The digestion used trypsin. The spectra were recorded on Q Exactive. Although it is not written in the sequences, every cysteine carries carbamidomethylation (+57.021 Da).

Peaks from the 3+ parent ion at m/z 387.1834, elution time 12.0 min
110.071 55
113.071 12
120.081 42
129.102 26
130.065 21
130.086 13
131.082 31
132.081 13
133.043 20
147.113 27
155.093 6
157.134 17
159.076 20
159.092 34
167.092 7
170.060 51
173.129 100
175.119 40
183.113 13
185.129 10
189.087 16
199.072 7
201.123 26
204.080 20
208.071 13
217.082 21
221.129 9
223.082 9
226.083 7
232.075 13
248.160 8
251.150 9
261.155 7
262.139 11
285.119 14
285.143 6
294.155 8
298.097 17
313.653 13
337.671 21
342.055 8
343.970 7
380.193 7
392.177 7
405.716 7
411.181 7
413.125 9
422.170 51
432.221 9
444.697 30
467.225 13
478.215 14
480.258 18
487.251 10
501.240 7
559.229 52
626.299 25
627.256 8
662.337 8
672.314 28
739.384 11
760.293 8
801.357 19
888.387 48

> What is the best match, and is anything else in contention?
ASLSELHCDK
Confidence in the match: 0.99

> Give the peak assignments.
110.07 (imm. H); 129.10 (y1-H2O+); 130.09 (y1-NH3+); 131.08 (a2+); 133.04 (imm. C(cam)); 147.11 (y1+); 159.08 (b2+); 262.14 (y2+); 380.19 (int ELH); 392.18 (y6-H2O++); 411.18 (int LHC); 413.13 (int HCD); 422.17 (y3+); 444.70 (y7++); 467.23 (int SELH); 501.24 (y8++); 559.23 (y4+); 672.31 (y5+); 801.36 (y6+); 888.39 (y7+)

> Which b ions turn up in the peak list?
b2.

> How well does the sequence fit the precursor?
Compared with the calculated m/z (387.1853), the error amounts to -4.8 ppm.